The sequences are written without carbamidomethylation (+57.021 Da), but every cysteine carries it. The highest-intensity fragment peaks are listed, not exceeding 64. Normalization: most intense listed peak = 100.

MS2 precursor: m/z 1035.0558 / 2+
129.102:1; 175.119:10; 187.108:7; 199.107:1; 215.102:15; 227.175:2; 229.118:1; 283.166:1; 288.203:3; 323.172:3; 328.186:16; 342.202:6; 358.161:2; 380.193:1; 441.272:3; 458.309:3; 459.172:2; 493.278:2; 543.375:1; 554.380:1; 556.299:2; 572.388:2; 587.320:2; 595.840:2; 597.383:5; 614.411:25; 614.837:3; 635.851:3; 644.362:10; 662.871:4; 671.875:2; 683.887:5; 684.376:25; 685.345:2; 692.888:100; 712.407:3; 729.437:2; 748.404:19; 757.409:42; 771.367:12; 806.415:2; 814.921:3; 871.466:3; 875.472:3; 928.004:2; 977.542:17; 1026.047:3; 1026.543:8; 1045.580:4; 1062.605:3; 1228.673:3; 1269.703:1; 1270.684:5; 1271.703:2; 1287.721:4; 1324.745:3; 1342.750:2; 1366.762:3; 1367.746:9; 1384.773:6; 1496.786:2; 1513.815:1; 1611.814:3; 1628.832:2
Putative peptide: DVLLDEPPQGLYDAVRLR
Assignment confidence: confident
Competing matches: none close
PTMs: none | Elemental formula: C92H149N25O29 | Calculated mass: 2068.0953 Da | Precursor error: +0.8 ppm | Bonds covered: 14 of 17 | Observed mass: 2068.097 Da
Fragment assignments: y12++ at 692.89, y13++ at 757.41, y12-NH3++ at 684.38, y5 at 614.41, y13-H2O++ at 748.40, y17++ at 977.54, b3 at 328.19, b2 at 215.10, y1 at 175.12, y11++ at 644.36, y12-NH3 at 1367.75, parent-NH3++ at 1026.54, a2 at 187.11, y12 at 1384.77, int. LLD at 342.20, y12-H2O++ at 683.89, y11-NH3 at 1270.68, y5-NH3 at 597.38, y11 at 1287.72, y9-NH3 at 1045.58, y15++ at 871.47, y2 at 288.20, y14-NH3 at 1611.81, y7-NH3 at 875.47, parent-H2O++ at 1026.05, int. PPQ at 323.17, b4 at 441.27, y14++ at 814.92, y12-H2O at 1366.76, y6-NH3 at 712.41, y9 at 1062.61, y11-NH3++ at 635.85, y16++ at 928.00, b5 at 556.30, y14-NH3++ at 806.42, y6 at 729.44, int. LDE at 358.16, int. LL at 227.18, int. PPQGL at 493.28, y14 at 1628.83, y10-NH3++ at 587.32, y10++ at 595.84, y13-NH3 at 1496.79, b6 at 685.35, y13 at 1513.82, y4 at 543.38, int. PPQG at 380.19, int. LD at 229.12, y11-H2O at 1269.70

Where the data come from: Recorded for this sample: run type: standard. Spectra were acquired by HCD fragmentation. The peptides are synthetic standards.